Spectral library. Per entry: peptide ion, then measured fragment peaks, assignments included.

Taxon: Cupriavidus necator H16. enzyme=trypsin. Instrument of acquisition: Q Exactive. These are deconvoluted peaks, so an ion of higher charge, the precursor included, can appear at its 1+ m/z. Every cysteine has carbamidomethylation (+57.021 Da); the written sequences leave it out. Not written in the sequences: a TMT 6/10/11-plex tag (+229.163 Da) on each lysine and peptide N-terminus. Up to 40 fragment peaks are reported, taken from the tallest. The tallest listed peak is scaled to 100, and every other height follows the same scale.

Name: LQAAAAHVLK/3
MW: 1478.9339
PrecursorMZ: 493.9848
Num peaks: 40
110.072 100 Imm-H
112.088 7
120.082 27
136.076 4
144.103 8
173.151 5
175.120 13
209.141 8 internal-HV-CO
230.171 51 cleaved tag
237.136 5 internal-HV
263.104 7
315.261 8 a1
343.256 17 b1
376.277 50 y1
456.340 10
471.316 14 b2
489.362 60 y2
505.320 7 y8^2
542.352 16 b3
576.334 6
584.436 5
586.341 11
588.430 31 y3
613.390 29 b4
616.350 4
684.426 37 b5
713.495 7
725.490 10 y4
755.463 45 b6
763.527 4
846.530 4
864.528 6 a7
892.524 10 b7
1172.474 4
1190.491 8
1325.771 7
1325.870 16
1479.896 13
1479.990 24
1480.580 5
Probability correct: 99%

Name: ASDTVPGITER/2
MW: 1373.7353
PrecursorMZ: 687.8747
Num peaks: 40
155.082 5
158.093 3 y1-NH3
173.150 7
175.120 23 y1
183.089 4
186.154 5
230.171 42 cleaved tag
273.214 6 a1
301.209 7 b1
301.245 8
329.240 9
376.277 12
400.277 10
442.322 4
471.315 11
503.268 14 b3
528.337 3
572.362 10
576.393 5
604.315 11 b4
655.343 5 y6-NH3
672.369 10 y6
675.388 5 a5
703.384 16 b5
802.488 16
857.457 5 b7
872.485 16 y8
903.536 3
1045.611 5
1074.545 6 y10
1145.581 4
1202.603 6
1216.612 4
1218.739 3
1219.620 31
1219.729 4
1330.716 5
1356.735 5
1373.846 40
1374.745 100 precursor
Probability correct: 99%

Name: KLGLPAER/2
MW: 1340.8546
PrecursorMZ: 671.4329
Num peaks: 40
102.056 3 Imm-E
110.072 6
112.088 6 Imm-R-NH3
120.082 4
136.076 5
143.119 3
155.127 4
156.124 4
158.093 6 y1-NH3
169.098 6
173.151 8
175.120 41 y1
186.154 6
228.172 7
230.171 50 cleaved tag
242.115 6
287.193 10
343.256 4
376.277 9
423.265 6
452.263 6
557.305 4
558.307 6
587.430 4 b1
653.422 4
728.369 3
755.444 4 y7
757.535 4 b3
842.626 6 a4
870.621 11 b4
972.490 9
1004.584 4
1081.484 4
1159.704 15
1167.757 5 b7
1169.726 5
1186.523 6
1186.751 38
1324.844 12
1341.865 100 precursor
Probability correct: 95%

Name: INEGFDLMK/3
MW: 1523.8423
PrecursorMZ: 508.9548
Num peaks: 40
102.056 12 Imm-E
104.054 12 Imm-M
110.072 9
112.088 7
120.082 100 Imm-F
136.077 16
143.119 13
158.094 10
159.093 25
168.078 6
173.151 7
175.120 39
177.103 7
201.125 16
230.172 68 cleaved tag
315.261 21 a1
343.257 42 b1
376.278 94 y1
432.238 11
447.316 7
457.300 26 b2
477.327 8
507.319 70 y2
511.302 8
531.306 8
533.262 9
558.348 9 a3
574.297 20
586.341 18 b3
620.403 17 y3
624.386 17
643.364 48 b4
645.334 19
695.422 19
735.430 12 y4
756.486 10
762.437 8 a5
766.462 19
790.434 7 b5
905.460 56 b6
Probability correct: 99%